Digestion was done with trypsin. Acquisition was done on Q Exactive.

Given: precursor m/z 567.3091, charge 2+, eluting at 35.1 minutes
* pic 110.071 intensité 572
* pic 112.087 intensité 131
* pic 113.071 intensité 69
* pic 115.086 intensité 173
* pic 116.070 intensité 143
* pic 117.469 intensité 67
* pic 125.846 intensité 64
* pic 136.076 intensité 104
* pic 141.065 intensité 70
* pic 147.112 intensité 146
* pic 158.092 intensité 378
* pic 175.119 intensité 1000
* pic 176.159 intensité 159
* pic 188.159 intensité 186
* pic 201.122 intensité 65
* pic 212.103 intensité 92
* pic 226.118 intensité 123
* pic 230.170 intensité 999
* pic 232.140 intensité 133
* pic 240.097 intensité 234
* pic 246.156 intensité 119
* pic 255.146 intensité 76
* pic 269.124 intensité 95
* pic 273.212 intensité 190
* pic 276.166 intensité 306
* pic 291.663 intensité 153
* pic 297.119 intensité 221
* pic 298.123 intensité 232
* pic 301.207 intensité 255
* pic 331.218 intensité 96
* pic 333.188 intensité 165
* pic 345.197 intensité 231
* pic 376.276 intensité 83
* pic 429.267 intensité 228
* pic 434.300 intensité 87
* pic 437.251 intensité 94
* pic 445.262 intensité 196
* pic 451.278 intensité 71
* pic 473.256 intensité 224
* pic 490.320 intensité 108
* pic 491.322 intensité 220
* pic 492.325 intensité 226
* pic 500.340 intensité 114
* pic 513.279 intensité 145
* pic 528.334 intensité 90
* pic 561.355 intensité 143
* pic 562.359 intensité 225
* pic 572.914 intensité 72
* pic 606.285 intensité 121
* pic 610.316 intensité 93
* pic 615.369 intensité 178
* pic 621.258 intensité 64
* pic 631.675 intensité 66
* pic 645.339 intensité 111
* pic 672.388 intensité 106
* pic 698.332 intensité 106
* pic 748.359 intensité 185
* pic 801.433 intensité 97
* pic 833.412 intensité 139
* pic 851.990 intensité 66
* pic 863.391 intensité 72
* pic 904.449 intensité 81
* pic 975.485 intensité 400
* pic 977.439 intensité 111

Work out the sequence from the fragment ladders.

Precursor m/z 567.3091, charge 2+, neutral mass 1132.604 Da.

y fragments, read from the C-terminus, starting with one water and one proton (19.018):
y1 175.119: +156.101 = R
y2 246.156: +71.037 = A
y3 333.188: +87.032 = S
y 606.285: +273.097 = possibly C(+57.02) + L/I, or S + W (order not shown)
y 833.412: +227.127 = possibly A + R, or L/I + N, or Q + V (order not shown)
Whole peptide (MH+) minus the last y ion: 300.20 = A with the terminal +229.16

In the b series, reading runs from the N-terminus and begins at a proton (1.007):
b1 301.207: +300.200 = A with the terminal +229.16
b2 429.267: +128.060 = Q
b3 528.334: +99.067 = V
b4 615.369: +87.035 = S
b5 672.388: +57.019 = G
b6 801.433: +129.045 = possibly E
Step from the last b ion to MH+ less water: 314.17 = unidentified residues

Together the steps give (tmt)-AQVSG[129.045]SAR, with each open stretch written as its mass.

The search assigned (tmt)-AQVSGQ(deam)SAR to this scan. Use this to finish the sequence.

129.045 = Q(deam) (calculated 129.043)
The peptide's calculated mass is 1132.604 Da.

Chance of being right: 0.99
Labelled peaks:
175.119,y1
246.156,y2
333.188,y3
606.285,y6
833.412,y8
301.207,b1
429.267,b2
528.334,b3
615.369,b4
672.388,b5
801.433,b6
158.092,y1-NH3
273.212,a1
500.340,a3
112.087,imm(R-NH3)
230.170,cleaved tag